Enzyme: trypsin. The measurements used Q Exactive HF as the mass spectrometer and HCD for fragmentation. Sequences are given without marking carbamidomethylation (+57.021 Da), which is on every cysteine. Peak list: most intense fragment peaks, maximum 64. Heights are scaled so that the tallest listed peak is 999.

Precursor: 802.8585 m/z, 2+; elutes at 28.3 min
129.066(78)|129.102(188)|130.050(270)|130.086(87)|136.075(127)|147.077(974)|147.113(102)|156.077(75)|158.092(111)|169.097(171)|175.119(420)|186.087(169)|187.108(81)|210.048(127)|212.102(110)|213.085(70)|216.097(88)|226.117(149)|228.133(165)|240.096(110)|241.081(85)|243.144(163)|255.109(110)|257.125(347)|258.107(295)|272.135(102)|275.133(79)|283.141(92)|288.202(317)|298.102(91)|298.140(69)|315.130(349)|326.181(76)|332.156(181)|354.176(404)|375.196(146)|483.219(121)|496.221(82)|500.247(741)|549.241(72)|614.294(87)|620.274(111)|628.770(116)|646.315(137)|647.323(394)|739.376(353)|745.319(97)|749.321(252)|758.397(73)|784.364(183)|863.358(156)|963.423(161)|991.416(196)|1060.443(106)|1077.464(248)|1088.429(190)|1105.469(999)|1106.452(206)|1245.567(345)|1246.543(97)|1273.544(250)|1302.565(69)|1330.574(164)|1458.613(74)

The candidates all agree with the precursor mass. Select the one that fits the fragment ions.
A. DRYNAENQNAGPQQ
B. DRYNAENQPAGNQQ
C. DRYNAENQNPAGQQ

C, namely DRYNAENQNPAGQQ. The counts of b and y ions that match are 14 for A, 12 for B and 16 for C.

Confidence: 99%
Interpreted peaks: 129.07 (y1-H2O+) | 130.05 (y1-NH3+) | 136.08 (imm(Y)) | 147.08 (y1+) | 158.09 (internal NA-CO) | 169.10 (internal PA) | 186.09 (internal NA) | 212.10 (internal NP) | 226.12 (internal PAG) | 255.11 (b2-NH3+) | 257.13 (y2-H2O+) | 258.11 (y2-NH3+) | 272.14 (b2+) | 275.13 (y2+) | 283.14 (internal NPA) | 315.13 (y3-NH3+) | 332.16 (y3+) | 354.18 (internal PAGQ) | 483.22 (y5-NH3+) | 496.22 (b8++) | 500.25 (y5+) | 549.24 (b4+) | 614.29 (y6+) | 620.27 (b5+) | 628.77 (b11-NH3++) | 749.32 (b6+) | 863.36 (b7+) | 963.42 (a8+) | 991.42 (b8+) | 1077.46 (a9+) | 1088.43 (b9-NH3+) | 1105.47 (b9+) | 1273.54 (b11+) | 1330.57 (b12+) | 1458.61 (b13+)